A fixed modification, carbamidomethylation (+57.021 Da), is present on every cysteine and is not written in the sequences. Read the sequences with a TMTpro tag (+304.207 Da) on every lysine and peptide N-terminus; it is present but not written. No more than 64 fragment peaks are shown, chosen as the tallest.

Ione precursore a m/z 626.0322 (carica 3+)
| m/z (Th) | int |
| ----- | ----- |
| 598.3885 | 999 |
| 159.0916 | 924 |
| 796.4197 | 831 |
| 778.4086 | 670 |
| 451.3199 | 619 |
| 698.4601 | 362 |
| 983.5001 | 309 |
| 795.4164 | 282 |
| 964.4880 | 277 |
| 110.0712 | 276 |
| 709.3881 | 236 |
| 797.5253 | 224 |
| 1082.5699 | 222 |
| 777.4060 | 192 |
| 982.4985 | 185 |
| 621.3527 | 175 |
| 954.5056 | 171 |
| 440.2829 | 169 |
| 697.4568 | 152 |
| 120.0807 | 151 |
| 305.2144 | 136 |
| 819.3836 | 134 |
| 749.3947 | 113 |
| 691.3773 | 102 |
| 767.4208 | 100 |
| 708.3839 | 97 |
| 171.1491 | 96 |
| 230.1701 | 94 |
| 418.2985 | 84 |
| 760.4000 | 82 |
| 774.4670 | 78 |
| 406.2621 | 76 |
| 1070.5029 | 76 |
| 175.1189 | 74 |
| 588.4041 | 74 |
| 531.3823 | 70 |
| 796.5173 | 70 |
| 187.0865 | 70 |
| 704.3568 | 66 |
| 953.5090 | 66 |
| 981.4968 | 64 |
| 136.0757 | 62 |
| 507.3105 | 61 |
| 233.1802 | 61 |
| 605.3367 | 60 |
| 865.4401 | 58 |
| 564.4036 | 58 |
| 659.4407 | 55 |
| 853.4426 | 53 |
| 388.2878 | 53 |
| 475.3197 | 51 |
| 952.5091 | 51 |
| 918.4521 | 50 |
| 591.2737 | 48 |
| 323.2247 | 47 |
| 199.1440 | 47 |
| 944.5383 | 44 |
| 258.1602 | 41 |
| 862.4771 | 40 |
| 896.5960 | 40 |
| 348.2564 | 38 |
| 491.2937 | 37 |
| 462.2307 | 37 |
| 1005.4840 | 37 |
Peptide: TTNSSWVVVFK
Match confidence: 99%
PTMs: only the fixed ones | Molecular formula: C75[13C]14H140N16[15N]4O23 | Precursor mass error: -0.2 ppm | Bonds covered: 9 of 10 | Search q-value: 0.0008 | Protein match: Phosphatidylinositol-binding clathrin assembly protein (Picalm, O55012) | Protein positions: 67-77 | Measured neutral mass: 1875.075 Da | Order taken from the database: none
Fragment annotation: 120.0807 [F immonium]; 159.0916 [W immonium]; 305.2144 [tag ion]; 406.2621 [b1]; 451.3199 [y1]; 507.3105 [b2]; 598.3885 [y2]; 621.3527 [b3]; 697.4568 [y3]; 708.3839 [b4]; 767.4208 [a5]; 777.4060 [b5-H2O]; 795.4164 [b5]; 981.4968 [b6]

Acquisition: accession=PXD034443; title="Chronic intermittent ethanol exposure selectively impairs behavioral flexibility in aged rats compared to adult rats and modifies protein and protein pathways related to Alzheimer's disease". The sample was sourced from Rattus norvegicus. Peptides were generated by digestion with trypsin. Analysis was carried out on Q Exactive HF.